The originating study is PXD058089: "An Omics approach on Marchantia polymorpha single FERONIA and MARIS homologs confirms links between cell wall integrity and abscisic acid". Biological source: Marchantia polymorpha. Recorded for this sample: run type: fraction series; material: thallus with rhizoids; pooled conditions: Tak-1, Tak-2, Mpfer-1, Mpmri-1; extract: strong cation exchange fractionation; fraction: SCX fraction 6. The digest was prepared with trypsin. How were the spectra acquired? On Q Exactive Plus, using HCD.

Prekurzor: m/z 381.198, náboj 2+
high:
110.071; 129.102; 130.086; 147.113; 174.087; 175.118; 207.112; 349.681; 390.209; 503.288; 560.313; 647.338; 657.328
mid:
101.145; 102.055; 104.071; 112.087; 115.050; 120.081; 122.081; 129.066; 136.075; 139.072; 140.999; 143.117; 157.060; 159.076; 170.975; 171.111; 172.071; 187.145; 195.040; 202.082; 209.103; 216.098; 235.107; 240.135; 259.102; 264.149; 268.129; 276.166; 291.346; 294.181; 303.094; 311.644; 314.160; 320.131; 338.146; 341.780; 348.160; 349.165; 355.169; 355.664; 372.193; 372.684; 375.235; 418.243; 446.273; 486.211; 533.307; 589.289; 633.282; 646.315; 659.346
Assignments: 560.31: y5, 390.21: y3, 647.34: y6, 174.09: a2, 175.12: y1, 503.29: y4, 202.08: b2, 372.68: precursor-NH3++, 276.17: y2, 112.09: imm. R-NH3, 259.10: b3
Best hit: NSGINTR
Confidence: secure, 99%
Close rivals: none
Formula: C29H52N12O12
Calculated mass: 760.3828 Da
Intensity explained: 32%
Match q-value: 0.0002
Measured neutral mass: 760.381 Da